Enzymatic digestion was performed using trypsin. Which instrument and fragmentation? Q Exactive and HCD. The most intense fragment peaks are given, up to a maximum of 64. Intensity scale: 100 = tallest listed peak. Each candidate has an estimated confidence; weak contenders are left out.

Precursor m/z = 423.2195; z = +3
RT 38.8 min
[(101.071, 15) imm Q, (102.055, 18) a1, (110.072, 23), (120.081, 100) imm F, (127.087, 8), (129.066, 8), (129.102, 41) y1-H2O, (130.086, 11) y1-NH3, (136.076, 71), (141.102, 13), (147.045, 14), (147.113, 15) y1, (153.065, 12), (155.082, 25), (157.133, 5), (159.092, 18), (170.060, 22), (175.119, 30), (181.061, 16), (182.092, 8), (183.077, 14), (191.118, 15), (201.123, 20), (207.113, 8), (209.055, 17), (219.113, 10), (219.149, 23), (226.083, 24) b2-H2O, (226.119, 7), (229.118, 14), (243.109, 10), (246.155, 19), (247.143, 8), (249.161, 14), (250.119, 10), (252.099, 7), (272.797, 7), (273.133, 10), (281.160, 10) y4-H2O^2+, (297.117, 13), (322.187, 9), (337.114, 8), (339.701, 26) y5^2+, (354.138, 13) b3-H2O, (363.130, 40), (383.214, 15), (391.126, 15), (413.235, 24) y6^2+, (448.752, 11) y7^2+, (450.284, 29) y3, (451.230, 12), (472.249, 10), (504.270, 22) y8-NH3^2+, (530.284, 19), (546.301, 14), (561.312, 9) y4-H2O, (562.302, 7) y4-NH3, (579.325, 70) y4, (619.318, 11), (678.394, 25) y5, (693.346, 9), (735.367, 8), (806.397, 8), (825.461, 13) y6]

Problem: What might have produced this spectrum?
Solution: ENQAFVEFRK, 99%

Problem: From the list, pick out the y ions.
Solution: y1, y3, y4, y5, y6 and y7.

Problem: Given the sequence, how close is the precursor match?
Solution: Against the calculated m/z of 423.2192, the error is +0.8 ppm.